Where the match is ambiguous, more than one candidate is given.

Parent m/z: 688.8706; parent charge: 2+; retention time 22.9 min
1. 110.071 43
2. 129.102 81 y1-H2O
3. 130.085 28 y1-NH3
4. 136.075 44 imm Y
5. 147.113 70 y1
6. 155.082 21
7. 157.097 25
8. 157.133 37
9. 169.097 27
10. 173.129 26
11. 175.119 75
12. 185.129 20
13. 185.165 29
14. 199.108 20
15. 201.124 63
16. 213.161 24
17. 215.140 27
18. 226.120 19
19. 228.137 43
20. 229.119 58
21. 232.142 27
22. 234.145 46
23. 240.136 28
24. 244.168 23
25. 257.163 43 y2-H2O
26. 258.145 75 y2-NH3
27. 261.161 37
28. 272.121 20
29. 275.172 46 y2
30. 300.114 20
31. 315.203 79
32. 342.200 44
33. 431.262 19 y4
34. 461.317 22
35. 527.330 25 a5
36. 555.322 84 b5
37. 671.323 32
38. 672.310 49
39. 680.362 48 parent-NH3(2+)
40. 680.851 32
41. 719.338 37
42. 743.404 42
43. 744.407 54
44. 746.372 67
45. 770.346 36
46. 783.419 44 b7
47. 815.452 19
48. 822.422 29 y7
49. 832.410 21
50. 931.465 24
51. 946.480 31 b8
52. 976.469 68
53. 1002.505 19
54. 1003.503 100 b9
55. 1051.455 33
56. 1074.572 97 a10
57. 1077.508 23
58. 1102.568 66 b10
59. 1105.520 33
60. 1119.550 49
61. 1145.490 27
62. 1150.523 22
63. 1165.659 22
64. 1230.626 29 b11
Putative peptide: RAEVVPMYGVQK (0.99)
Theoretical neutral mass: 1375.7282 Da | Precursor mass error: -1.1 ppm | Bonds covered: 6 of 11 | Neutral mass: 1375.727 Da

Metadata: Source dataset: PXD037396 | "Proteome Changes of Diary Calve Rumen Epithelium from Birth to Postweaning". Taxon: Bos taurus. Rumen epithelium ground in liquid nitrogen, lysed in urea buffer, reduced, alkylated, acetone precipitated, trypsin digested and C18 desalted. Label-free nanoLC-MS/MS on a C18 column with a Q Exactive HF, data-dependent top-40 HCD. Conditions of this sample: strain: Holstein; material: rumen epithelium. Protease for the digest: trypsin. Instrument used: Q Exactive HF. Fragmentation used: HCD.